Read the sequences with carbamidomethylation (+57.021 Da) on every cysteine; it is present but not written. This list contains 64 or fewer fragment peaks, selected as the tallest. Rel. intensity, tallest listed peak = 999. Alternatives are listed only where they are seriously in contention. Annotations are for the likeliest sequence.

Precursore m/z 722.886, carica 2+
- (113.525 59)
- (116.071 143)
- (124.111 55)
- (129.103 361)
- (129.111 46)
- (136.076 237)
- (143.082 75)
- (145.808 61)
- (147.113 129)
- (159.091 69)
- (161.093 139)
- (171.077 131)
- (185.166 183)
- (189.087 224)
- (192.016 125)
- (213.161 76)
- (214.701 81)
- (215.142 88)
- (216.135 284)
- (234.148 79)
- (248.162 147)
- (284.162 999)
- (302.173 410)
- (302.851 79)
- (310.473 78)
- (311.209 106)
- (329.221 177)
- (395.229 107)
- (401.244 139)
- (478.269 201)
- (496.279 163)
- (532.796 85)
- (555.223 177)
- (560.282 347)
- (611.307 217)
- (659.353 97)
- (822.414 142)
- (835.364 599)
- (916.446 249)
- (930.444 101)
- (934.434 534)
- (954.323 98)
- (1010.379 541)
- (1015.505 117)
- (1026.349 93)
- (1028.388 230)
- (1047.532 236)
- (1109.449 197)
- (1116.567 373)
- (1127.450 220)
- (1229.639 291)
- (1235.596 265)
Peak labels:
- 147.113: y1
- 234.148: y2
- 478.269: y4
- 916.446: y8
- 1015.505: y9
- 1116.567: y10
- 1229.639: y11
- 216.135: b2
- 329.221: b3
- 532.796: b10^2
- 129.103: y1-18
- 311.209: b3-18
- 1047.532: b10-17
- 284.162: internal TVT-18
- 302.173: internal TVT
Best match: SKITVTSEVPFSK plus a sodium ion in place of a proton (+21.982 Da), site not determined
P(correct): 0.90
Organism: Homo sapiens; Observed mass: 1443.757 Da

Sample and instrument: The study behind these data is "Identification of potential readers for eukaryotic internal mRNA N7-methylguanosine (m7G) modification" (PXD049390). The biological material was derived from Homo sapiens. Streptavidin bead pull-downs eluted in LDS buffer, short SDS-PAGE cut into 10 bands, in-gel trypsin digestion; nanoLC-MS/MS (NanoAcquity, Luna C18) on Orbitrap Fusion Lumos, data-dependent acquisition. Conditions of this sample: strain: HepG2; material: cell lysate; extract: biotinylated RNA probe streptavidin pull-down; fraction: gel band 10. The proteins were cleaved with trypsin. The instrument used was Orbitrap Fusion Lumos.